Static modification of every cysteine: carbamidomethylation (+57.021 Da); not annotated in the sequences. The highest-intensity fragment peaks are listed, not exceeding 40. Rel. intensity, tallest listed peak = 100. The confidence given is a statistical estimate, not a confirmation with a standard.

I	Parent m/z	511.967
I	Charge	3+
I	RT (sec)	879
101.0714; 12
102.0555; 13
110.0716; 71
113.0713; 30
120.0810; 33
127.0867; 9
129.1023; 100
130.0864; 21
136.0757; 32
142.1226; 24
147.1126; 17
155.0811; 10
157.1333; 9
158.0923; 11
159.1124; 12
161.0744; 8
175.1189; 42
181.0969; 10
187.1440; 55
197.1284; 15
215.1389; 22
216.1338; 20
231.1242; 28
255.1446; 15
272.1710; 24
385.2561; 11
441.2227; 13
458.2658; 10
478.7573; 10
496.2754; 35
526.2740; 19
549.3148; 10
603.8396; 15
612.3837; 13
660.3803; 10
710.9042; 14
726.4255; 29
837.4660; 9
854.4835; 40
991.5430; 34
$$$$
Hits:
* ITLSKHQNVQLPR | 0.99
Modified residues: none | Backbone bonds with an ion: 10 of 12 | Protein: Polypyrimidine tract-binding protein 1 (PTBP1, P26599) | Species: Homo sapiens | Residues whose order the peaks leave open: S4-K5, V9-Q10
Peaks accounted for: imm H 110.0716, a2+ 187.1440, y1+ 175.1189, y7+ 854.4835, y8++ 496.2754, y8+ 991.5430, y6+ 726.4255, y2+ 272.1710, b2+ 215.1389, SK internal 216.1338, y10++ 603.8396, b2-H2O+ 197.1284, y2-NH3+ 255.1446, y12++ 710.9042, y5+ 612.3837, imm Q 101.0714, y1-NH3+ 158.0923, y3+ 385.2561, y11++ 660.3803

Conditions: Organism of origin: Homo sapiens. Experimental condition: material: peripheral blood mononuclear cells; treatment: inflammatory stimulation plus dexamethasone; extract: nuclear proteins; method: Q Exactive LC-MS/MS. The proteins had been digested by trypsin. The experiment used HCD for fragmentation.